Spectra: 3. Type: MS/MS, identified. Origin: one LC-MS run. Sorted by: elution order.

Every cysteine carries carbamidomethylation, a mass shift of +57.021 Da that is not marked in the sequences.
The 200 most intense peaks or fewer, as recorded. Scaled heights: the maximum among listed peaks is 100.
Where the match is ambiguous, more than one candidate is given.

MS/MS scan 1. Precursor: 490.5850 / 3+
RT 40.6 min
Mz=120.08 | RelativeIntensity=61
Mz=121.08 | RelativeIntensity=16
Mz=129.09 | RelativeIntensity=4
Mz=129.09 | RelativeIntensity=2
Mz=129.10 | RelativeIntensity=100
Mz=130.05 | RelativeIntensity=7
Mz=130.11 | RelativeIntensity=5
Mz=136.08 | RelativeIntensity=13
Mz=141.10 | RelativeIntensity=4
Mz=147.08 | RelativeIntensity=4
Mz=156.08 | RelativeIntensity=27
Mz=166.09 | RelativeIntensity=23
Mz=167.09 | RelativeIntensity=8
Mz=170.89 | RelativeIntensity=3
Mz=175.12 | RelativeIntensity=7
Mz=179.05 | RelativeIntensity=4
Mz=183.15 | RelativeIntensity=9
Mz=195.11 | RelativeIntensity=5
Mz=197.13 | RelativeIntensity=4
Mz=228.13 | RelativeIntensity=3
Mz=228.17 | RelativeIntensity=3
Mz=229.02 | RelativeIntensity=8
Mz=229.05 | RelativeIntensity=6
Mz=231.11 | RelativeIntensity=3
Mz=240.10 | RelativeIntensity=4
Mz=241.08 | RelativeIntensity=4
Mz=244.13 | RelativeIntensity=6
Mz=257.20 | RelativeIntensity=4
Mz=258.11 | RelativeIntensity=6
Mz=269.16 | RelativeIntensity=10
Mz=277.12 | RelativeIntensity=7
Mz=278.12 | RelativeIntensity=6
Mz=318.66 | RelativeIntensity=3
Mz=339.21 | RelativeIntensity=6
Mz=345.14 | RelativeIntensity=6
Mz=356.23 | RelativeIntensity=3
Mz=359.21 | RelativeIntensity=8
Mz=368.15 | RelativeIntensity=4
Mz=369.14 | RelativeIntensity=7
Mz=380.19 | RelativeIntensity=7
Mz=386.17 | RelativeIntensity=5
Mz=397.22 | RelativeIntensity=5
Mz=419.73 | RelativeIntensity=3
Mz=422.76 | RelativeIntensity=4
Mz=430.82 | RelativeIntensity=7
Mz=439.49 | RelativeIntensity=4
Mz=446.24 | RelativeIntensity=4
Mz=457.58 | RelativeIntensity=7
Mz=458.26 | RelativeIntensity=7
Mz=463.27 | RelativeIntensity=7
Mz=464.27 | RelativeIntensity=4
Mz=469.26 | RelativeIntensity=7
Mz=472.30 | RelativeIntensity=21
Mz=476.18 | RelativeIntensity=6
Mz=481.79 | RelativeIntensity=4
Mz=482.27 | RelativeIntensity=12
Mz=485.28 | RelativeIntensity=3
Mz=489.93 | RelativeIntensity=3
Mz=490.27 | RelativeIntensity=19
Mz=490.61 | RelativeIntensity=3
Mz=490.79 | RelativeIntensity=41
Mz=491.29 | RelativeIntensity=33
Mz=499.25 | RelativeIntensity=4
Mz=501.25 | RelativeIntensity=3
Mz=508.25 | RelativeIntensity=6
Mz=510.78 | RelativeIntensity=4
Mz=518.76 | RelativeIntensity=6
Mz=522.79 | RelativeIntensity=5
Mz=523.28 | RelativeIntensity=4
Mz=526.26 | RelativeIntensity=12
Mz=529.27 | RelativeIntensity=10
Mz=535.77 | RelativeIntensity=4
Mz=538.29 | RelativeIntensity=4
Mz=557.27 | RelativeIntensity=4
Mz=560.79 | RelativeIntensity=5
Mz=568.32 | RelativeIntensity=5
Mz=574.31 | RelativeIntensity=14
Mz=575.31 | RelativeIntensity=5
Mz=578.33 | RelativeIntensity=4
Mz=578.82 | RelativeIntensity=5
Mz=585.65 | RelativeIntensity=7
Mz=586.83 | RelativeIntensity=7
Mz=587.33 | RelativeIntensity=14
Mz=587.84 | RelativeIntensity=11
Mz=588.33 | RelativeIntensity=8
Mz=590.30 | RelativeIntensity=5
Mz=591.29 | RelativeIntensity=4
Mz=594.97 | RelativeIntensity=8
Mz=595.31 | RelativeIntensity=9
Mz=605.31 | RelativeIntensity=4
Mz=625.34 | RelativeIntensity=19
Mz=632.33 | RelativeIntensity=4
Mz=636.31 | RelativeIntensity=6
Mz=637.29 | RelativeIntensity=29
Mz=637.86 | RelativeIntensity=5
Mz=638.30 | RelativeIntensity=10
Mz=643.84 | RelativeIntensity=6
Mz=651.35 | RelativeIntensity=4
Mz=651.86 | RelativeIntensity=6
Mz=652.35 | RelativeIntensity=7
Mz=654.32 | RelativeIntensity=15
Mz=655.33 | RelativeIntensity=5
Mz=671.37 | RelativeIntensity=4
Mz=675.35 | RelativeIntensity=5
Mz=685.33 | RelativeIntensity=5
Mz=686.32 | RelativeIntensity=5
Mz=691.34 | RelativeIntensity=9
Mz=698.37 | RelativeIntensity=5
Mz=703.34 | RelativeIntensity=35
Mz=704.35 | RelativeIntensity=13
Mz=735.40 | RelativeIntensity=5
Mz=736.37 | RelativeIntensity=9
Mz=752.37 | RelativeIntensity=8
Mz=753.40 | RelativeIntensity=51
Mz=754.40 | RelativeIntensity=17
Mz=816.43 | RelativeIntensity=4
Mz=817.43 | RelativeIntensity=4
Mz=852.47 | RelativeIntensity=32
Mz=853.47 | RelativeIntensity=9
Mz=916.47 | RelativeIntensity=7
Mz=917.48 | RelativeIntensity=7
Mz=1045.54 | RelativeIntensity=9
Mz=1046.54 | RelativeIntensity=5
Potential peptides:
1. KVMSQEIQEQLH | very high, 99%
Assigned peaks: b6 (703.34), y5-NH3 (637.29), y1 (156.08), y5 (654.32), b5 (574.31), b6+i (704.35), y4 (526.26), y2 (269.16), b3 (359.21), y3-NH3 (380.19), y5-H2O (636.31), int. MSQE (476.18), int. SQE (345.14), y4-H2O (508.25), b6-NH3 (686.32), a6 (675.35), y5+i (655.33), b6-H2O (685.33), int. QEQ (386.17), y3 (397.22), b5+i (575.31), b7 (816.43), int. QEIQ (499.25), b5-NH3 (557.27), b7+i (817.43), b4 (446.24), y5-H2O^2 (318.66), b2 (228.17)
Apparently also in the isolation window: KVQGVFFR, charge 2, m/z 490.79; its peaks: y1 (175.12), b3 (356.23), y3 (469.26), y5 (625.34), y6 (753.40), y7 (852.47)

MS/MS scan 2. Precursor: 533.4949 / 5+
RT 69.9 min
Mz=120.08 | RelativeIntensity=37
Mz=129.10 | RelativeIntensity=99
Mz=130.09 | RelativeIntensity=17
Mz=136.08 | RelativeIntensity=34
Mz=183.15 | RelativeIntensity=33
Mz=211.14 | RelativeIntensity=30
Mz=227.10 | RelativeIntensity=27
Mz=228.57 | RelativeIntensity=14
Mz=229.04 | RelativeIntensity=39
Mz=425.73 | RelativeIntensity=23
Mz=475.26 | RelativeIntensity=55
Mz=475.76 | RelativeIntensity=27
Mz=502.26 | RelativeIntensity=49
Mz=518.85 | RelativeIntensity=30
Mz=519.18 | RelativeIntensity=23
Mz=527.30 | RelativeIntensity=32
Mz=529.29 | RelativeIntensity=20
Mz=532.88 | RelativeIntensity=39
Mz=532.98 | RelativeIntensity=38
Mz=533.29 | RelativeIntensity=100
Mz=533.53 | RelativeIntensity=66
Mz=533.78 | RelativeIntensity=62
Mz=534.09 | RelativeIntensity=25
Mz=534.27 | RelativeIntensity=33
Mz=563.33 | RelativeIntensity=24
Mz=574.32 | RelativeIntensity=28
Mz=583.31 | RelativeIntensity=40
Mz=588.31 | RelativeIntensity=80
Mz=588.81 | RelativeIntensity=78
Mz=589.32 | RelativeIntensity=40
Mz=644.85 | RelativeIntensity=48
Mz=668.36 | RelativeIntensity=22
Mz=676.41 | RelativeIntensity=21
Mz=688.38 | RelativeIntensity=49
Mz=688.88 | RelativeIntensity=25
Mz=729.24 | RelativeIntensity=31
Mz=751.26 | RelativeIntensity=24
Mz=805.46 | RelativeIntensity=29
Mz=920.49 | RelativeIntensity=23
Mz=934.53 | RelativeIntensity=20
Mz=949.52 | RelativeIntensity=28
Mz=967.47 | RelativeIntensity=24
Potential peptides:
1. KGHRIEEVPELPLVVEDKVEGYK | high, 90%
Assigned peaks: y1-H2O (129.10), b10^2 (588.31), b10^2+i (588.81), b8^2 (475.26), y12^2 (688.38), b11^2 (644.85), y10^2 (583.31), Y immonium (136.08), b8 (949.52), b8^2+i (475.76), y12^2+i (688.88), y8 (967.47), b7^2 (425.73), y1-NH3 (130.09)

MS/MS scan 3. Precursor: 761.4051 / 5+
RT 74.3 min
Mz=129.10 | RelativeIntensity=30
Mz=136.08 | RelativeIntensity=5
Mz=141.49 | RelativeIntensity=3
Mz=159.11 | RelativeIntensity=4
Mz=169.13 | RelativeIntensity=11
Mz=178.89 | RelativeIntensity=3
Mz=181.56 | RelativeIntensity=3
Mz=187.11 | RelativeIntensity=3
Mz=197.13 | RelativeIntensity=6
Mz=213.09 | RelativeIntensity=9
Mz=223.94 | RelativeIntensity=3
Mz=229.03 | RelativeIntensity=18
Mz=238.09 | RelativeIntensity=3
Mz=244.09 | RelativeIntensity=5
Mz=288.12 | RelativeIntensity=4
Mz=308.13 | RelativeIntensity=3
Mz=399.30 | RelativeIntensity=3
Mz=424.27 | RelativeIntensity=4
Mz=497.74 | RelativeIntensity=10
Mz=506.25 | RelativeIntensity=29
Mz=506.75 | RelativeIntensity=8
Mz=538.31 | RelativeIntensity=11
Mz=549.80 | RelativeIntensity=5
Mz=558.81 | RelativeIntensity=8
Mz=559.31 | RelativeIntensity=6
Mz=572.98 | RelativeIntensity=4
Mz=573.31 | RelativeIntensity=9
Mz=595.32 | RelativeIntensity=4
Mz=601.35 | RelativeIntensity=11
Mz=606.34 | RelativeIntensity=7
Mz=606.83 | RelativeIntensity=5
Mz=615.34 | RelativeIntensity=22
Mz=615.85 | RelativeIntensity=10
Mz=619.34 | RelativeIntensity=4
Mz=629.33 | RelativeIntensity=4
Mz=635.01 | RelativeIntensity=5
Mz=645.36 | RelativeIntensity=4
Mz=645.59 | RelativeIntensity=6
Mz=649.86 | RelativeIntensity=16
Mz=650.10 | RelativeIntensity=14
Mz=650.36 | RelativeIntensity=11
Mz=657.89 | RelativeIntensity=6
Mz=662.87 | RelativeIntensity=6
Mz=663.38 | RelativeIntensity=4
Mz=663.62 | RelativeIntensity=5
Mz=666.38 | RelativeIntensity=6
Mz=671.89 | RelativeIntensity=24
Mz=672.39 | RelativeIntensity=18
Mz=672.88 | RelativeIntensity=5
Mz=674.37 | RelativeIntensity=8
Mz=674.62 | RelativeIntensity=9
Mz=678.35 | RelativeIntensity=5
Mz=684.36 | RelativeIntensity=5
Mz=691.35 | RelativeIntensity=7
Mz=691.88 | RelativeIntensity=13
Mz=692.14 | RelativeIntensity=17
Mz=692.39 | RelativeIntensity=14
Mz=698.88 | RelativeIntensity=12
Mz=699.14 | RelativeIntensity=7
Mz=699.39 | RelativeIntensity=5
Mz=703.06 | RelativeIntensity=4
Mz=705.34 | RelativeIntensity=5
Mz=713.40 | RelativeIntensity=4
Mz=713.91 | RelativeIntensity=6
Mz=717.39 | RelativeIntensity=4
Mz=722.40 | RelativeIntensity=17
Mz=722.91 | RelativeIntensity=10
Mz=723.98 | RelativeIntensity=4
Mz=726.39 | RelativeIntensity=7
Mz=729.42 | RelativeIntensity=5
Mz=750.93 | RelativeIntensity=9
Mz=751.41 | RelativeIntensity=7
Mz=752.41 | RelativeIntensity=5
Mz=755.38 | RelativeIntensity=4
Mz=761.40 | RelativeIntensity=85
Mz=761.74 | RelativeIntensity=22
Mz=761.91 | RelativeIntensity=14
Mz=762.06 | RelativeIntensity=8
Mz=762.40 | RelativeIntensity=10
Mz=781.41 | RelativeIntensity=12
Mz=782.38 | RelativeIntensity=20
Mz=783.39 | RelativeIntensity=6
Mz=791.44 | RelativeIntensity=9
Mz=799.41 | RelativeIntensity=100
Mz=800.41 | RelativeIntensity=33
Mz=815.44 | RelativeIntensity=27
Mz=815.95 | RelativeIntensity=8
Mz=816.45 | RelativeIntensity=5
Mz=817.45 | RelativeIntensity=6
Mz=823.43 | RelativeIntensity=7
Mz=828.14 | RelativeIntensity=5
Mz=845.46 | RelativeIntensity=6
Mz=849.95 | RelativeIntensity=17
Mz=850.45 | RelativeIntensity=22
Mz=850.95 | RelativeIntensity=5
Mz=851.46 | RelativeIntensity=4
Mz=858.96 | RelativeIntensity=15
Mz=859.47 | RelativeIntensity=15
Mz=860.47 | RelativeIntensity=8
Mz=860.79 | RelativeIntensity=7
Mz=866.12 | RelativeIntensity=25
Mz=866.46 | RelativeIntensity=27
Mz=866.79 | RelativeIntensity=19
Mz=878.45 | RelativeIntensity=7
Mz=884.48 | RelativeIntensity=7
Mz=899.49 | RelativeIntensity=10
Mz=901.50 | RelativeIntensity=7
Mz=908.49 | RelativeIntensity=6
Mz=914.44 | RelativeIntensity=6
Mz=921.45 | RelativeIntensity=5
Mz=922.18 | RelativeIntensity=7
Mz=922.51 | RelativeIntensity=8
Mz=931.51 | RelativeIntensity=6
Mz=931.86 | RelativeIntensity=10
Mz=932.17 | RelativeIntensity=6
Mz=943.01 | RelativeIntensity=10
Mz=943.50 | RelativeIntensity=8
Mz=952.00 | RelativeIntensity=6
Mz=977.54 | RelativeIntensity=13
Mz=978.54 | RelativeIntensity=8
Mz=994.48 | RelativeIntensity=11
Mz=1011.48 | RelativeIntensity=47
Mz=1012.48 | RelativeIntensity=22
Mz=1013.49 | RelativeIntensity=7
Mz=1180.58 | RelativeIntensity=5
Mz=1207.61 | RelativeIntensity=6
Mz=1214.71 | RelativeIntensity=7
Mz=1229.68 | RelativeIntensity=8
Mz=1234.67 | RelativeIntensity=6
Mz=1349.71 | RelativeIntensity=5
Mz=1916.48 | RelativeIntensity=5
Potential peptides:
1. KSTTLRVDQSILTGESVSVIKHTDPVPDPRAVNQD | high, 90%
Assigned peaks: y7 (799.41), precursor^5 (761.40), y9 (1011.48), y7+i (800.41), y9^2 (506.25), b15^2 (815.44), b24^3+i (866.46), b24^3 (866.12), b12^2 (671.89), b16-NH3^2 (850.45), b11^2 (615.34), y9+i (1012.48), y7-NH3 (782.38), b24^3+2i (866.79), b12^2+i (672.39), b16-H2O^2 (849.95), b13^2 (722.40), b16^2+i (859.47), b16^2 (858.96), int. PV-CO (169.13), b17-H2O^2 (899.49), b18-H2O^2 (943.01), y9-NH3^2 (497.74), b11^2+i (615.85), b14^2 (750.93), int. DP (213.09), b16^3+i (573.31), b11 (1229.68), b18-H2O^2+i (943.50), b10^2 (558.81), y9^2+i (506.75), b8-NH3 (884.48), b11-H2O^2 (606.34), b8 (901.50), b18^2 (952.00), b13-NH3^2 (713.91), y11 (1207.61), b26^3 (931.51), b17^2 (908.49), b12-H2O^2 (662.87), int. PV (197.13), y8 (914.44), b11-NH3^2 (606.83), y22^2 (1180.58), y2-H2O (244.09), b18^3 (635.01), b10-H2O^2 (549.80), b16^3 (572.98), b12-H2O^2+i (663.38), b13-H2O^2 (713.40), int. SV-CO (159.11), int. PRAV (424.27), int. TGE (288.12), int. SV (187.11)

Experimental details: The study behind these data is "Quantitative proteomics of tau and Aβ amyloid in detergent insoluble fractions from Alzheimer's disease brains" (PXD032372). In terms of species, the sample is from Homo sapiens. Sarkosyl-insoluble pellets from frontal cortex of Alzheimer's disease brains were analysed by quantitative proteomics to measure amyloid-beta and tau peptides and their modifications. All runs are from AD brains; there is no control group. 1% sarkosyl extraction of frontal cortex, 100,000g pellet, trypsin or Lys-N digestion, stable isotope labelled standards, label-free LC-MS/MS on Orbitrap. Recorded for this sample: material: frontal cortex; clinical group: Alzheimer's disease. The digesting enzyme was Lys-N. The spectra come from Orbitrap Eclipse, and fragmentation was by HCD.